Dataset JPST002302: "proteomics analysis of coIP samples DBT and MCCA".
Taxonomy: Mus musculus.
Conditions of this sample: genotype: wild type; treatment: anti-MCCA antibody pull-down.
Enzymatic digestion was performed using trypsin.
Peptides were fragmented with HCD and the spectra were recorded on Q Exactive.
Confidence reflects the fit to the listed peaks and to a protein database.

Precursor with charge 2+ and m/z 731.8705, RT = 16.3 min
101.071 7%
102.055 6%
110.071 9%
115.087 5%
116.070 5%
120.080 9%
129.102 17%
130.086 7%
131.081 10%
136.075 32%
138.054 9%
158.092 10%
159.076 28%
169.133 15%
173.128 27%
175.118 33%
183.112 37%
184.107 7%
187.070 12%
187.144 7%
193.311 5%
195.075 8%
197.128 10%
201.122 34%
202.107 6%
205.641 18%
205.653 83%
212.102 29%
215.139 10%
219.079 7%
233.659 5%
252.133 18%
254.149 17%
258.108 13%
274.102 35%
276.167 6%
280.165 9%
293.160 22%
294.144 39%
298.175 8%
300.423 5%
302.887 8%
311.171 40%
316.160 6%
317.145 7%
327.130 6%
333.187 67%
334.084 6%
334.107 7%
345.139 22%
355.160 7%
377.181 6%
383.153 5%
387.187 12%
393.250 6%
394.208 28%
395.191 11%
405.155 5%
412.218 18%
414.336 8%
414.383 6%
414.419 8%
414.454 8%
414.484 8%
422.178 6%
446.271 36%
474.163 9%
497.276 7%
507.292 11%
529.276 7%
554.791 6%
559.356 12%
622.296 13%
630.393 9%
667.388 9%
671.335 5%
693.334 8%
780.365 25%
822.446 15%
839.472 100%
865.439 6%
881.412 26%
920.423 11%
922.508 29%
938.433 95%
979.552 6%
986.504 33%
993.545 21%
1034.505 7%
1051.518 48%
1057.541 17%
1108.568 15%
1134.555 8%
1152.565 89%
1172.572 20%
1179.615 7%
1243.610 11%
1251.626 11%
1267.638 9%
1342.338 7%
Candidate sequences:
  NPVTLGTSASISC(+57.02)R: very strong
Chemical formula: C59H103N19O22S; Explained intensity: 36%; Backbone bonds with an ion: 10 of 13; Precursor neutral mass: 1461.726 Da; Order not fixed by the main ion series: N1-P2, S10-I11, S12-C13
Explained peaks: [(158.09, "y1-NH3"), (175.12, "y1"), (184.11, "a2"), (195.08, "b2-NH3"), (212.10, "b2"), (280.17, "int PVT-H2O"), (293.16, "b3-H2O"), (294.14, "b3-NH3"), (298.18, "int PVT"), (311.17, "b3"), (317.15, "int GTSA"), (394.21, "b4-H2O"), (395.19, "b4-NH3"), (405.16, "y3-NH3"), (412.22, "b4"), (422.18, "y3"), (507.29, "b5-H2O"), (622.30, "y5"), (693.33, "y6"), (780.37, "y7"), (881.41, "y8"), (920.42, "y9-H2O"), (938.43, "y9"), (1051.52, "y10"), (1134.56, "y11-H2O"), (1152.57, "y11"), (1251.63, "y12")]